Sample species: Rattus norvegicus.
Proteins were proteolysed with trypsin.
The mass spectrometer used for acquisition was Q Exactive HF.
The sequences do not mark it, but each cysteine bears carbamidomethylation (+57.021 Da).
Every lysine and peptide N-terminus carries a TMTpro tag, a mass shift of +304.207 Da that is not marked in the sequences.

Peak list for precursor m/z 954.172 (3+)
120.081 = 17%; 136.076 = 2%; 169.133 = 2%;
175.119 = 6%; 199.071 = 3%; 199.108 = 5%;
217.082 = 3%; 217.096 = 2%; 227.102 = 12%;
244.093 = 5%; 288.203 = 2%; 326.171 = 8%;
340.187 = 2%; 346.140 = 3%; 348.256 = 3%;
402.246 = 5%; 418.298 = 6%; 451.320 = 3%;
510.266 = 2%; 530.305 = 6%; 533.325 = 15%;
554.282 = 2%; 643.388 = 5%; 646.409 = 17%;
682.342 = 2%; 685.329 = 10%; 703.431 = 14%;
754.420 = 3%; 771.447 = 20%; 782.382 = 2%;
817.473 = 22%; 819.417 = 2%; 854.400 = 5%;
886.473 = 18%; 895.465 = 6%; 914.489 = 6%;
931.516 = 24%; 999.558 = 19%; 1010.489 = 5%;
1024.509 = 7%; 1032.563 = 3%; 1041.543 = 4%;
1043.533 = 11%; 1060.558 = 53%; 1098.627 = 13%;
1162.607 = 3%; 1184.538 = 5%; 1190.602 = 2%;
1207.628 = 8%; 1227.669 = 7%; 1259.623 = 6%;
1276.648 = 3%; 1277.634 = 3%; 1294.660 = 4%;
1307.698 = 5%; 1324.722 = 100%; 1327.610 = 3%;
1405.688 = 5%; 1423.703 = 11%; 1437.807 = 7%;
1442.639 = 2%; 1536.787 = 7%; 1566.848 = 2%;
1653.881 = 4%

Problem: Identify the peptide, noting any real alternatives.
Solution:
- LDLGNNEFSELPEVLDQIQNLR, 99%

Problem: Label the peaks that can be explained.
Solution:
175.119: y(1)
288.203: y(2)
402.246: y(3)
530.305: y(4)
643.388: y(5)
771.447: y(6)
886.473: y(7)
999.558: y(8)
1098.627: y(9)
1227.669: y(10)
1324.722: y(11)
1437.807: y(12)
1566.848: y(13)
1653.881: y(14)
418.298: b(1)
533.325: b(2)
646.409: b(3)
703.431: b(4)
817.473: b(5)
931.516: b(6)
1060.558: b(7)
1207.628: b(8)
1294.660: b(9)
1423.703: b(10)
1536.787: b(11)
754.420: y(6)-NH3
1307.698: y(11)-NH3
914.489: b(6)-NH3
1043.533: b(7)-NH3
1190.602: b(8)-NH3
1276.648: b(9)-H2O
1277.634: b(9)-NH3
1405.688: b(10)-H2O
1032.563: a(7)
199.071: internal SE-H2O
199.108: internal PE-CO
217.082: internal SE
227.102: internal PE
244.093: internal NE
326.171: internal PEV
340.187: internal ELP
554.282: internal PEVLD
682.342: internal PEVLDQ
120.081: imm(F)

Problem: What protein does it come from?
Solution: Leucine-rich repeat-containing protein 7 (Lrrc7, P70587), residues 189 to 210; the same sequence is also encoded elsewhere (other genes: 4).

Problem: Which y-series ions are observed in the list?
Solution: y1, y2, y3, y4, y5, y6, y7, y8, y9, y10, y11, y12, y13 and y14.

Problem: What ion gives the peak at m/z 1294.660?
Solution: m/z 1294.660 = b(9); the first 9 residues (LDLGNNEFS), charge 1+.